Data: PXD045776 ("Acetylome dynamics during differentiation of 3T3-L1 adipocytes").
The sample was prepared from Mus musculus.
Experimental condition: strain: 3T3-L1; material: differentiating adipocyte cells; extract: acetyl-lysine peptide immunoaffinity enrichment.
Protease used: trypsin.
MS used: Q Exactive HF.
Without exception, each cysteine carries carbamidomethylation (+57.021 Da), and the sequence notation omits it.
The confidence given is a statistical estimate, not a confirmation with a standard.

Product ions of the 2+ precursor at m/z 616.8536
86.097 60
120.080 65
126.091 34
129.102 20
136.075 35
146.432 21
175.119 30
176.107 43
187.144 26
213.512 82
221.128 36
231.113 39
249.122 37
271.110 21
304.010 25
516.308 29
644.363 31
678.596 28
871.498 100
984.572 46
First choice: FTLGK[Acetyl]QEVIR (99%)
Chemical formula: C56H93N15O16; Precursor mass error: +0.1 ppm; Bond coverage: 5 of 9; Organism: Mus musculus
Matched peaks: imm(L/I) 86.097; imm(F) 120.080; imm(K(ac)-NH3) 126.091; y1 175.119; a2 221.128; b2-H2O 231.113; b2 249.122; y4 516.308; y5 644.363; y7 871.498; y8 984.572